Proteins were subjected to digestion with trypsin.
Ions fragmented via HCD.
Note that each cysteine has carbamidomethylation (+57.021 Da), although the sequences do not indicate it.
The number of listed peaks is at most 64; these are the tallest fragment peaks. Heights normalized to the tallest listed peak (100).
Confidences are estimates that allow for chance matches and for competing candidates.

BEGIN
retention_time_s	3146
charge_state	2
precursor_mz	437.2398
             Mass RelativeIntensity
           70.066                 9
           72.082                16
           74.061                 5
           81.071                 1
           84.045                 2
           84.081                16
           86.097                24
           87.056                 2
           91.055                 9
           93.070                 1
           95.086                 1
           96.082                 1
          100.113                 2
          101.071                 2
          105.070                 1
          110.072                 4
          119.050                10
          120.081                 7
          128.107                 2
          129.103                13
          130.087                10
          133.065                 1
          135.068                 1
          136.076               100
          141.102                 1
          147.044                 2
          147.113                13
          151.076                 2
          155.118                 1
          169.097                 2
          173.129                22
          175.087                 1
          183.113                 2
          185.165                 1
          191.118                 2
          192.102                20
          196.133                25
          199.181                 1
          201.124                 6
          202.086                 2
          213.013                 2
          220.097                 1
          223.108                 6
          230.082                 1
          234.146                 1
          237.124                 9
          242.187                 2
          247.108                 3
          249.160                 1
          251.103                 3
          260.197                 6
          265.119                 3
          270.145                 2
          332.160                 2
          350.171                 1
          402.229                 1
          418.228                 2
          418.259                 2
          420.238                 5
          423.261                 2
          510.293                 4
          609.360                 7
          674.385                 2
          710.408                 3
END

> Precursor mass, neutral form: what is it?
Subtract 1.00728 from the m/z and multiply the result by 2: 872.465 Da.

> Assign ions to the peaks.
ion	m/z
y1	147.113
y2	260.197
y3	423.261
y4	510.293
y5	609.360
y6	710.408
b2	265.119
y1-H2O	129.103
y1-NH3	130.087
y2-H2O	242.187
b2-H2O	247.108
a2	237.124
int TV-CO	173.129
int TV-H2O	183.113
int TV	201.124
int SY-CO	223.108
int SY	251.103
int VSY-H2O	332.160
int VSY	350.171
immonium V	72.082
immonium T	74.061
immonium K-NH3	84.081
immonium L/I	86.097
immonium Y	136.076

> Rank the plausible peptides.
YTVSYLK (99%)

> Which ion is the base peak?
It is immonium Y at m/z 136.076: the immonium ion of tyrosine.

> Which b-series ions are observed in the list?
b2.

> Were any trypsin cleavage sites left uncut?
It has none.

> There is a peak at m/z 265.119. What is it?
m/z 265.119 represents b2, namely the first 2 residues (YT), charge 1+.